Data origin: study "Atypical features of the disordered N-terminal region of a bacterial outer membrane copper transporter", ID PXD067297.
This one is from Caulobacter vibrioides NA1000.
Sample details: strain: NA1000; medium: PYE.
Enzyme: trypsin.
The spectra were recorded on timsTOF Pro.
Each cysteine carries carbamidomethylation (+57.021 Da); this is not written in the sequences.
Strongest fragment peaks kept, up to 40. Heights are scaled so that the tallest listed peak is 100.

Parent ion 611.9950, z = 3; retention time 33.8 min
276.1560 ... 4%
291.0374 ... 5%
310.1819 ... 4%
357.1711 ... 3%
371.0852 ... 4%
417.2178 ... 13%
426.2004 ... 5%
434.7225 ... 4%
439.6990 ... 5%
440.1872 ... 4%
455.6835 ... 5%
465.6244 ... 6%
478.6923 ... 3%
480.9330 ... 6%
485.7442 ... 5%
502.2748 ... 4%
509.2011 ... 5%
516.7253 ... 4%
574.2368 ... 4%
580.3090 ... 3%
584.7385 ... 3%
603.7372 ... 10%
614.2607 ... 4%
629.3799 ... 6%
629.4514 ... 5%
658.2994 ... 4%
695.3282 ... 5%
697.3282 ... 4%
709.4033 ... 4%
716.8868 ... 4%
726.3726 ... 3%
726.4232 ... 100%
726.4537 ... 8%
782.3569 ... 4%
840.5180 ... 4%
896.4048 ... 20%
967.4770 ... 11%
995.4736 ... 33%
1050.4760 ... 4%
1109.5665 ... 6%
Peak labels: 417.2178 y4; 439.6990 b9-H2O++; 440.1872 b9-NH3++; 629.3799 y6; 695.3282 b7; 709.4033 y7-NH3; 726.4232 y7; 782.3569 b8; 896.4048 b9; 967.4770 a10; 995.4736 b10
Best hit: AMQGHAVSNVIPVIGANR
Certainty: 90%
Precursor mass error: -2.6 ppm
Matched intensity: 60%
Neutral mass: 1832.963 Da
Stretches of unproven order: A1-V7, V13-I14, G15-R18